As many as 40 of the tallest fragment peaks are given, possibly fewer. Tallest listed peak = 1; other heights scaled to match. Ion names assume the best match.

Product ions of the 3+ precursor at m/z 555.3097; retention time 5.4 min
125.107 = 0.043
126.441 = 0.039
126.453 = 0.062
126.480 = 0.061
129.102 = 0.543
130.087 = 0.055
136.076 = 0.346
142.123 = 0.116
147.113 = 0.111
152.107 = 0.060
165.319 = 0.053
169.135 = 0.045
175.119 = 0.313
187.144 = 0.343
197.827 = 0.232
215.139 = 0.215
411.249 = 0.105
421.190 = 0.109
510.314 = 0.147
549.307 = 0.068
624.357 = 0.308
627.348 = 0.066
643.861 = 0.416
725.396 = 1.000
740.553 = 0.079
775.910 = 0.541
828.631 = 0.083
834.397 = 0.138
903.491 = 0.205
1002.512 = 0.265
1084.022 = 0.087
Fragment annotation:
725.40: y_12²⁺
775.91: y_13²⁺
643.86: y_11²⁺
136.08: immonium Y
187.14: a_2
175.12: y_1
624.36: y_5
1002.51: y_9
215.14: b_2
903.49: b_8
510.31: y_4
411.25: y_3
549.31: parent-H2O³⁺
627.35: b_11²⁺
Possible identities:
1. LTYKRPGSHNVHVR, probability 99%
Mods: none
Elemental formula: C73H118N26O19
Share of listed intensity explained: 69%
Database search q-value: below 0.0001
Protein match: Phosphoketolase (SMACR_06396, A0A8S8ZI62)
Measured neutral mass: 1662.907 Da
Residues the ladder does not order: K4-R5, P6-S8, H12-V13

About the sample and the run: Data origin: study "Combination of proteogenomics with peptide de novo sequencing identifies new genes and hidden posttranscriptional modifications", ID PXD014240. The sample originates from Sordaria macrospora. Experimental condition: strain: R19027 (wild type); genotype: wild type; genome: PRJNA391581; material: mycelium; time: 7 days; medium: BMM liquid medium; method: trypsin digestion, pH 8. Proteins were digested with trypsin.